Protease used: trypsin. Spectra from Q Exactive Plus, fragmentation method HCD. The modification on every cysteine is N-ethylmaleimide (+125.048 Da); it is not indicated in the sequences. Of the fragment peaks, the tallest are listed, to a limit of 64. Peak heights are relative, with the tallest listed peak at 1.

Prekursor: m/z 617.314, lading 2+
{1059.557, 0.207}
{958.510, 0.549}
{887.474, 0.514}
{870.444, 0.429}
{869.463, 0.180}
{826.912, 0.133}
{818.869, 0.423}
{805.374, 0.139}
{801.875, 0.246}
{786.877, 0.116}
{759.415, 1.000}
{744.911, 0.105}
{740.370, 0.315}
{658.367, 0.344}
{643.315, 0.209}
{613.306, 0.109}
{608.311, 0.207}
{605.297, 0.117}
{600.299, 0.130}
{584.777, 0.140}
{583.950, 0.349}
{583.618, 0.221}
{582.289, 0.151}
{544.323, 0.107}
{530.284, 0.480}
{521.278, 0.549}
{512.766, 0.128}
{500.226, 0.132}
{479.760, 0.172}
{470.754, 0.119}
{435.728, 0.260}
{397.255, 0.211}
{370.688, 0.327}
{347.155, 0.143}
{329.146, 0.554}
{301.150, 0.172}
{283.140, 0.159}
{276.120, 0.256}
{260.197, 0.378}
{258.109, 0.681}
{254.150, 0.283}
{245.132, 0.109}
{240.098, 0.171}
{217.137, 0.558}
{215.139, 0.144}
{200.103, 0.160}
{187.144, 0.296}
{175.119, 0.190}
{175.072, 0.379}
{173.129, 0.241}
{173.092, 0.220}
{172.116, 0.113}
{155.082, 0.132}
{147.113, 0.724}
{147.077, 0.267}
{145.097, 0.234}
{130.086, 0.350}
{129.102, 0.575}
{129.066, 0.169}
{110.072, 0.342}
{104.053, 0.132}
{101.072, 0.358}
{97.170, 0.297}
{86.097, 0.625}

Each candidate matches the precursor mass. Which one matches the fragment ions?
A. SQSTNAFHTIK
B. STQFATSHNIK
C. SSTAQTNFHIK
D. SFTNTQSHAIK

Choice C, SSTAQTNFHIK. In terms of matched b and y ions, the counts are 2 for A, 2 for B, 14 for C and 2 for D.

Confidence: 99%
Assigned peaks: 147.113 -> y1 | 260.197 -> y2 | 397.255 -> y3 | 544.323 -> y4 | 658.367 -> y5 | 759.415 -> y6 | 887.474 -> y7 | 958.510 -> y8 | 479.760 -> y8 2+ | 1059.557 -> y9 | 530.284 -> y9 2+ | 175.072 -> b2 | 276.120 -> b3 | 347.155 -> b4 | 129.102 -> y1-H2O | 130.086 -> y1-NH3 | 869.463 -> y7-H2O | 870.444 -> y7-NH3 | 435.728 -> y7-NH3 2+ | 470.754 -> y8-H2O 2+ | 521.278 -> y9-H2O 2+ | 258.109 -> b3-H2O | 329.146 -> b4-H2O | 147.077 -> a2 | 608.311 -> precursor-H2O 2+ | 145.097 -> internal TA-CO | 155.082 -> internal TA-H2O | 173.092 -> internal TA | 200.103 -> internal AQ | 283.140 -> internal TAQ-H2O | 301.150 -> internal TAQ | 500.226 -> internal TNFH | 86.097 -> imm. L/I | 101.072 -> imm. Q | 110.072 -> imm. H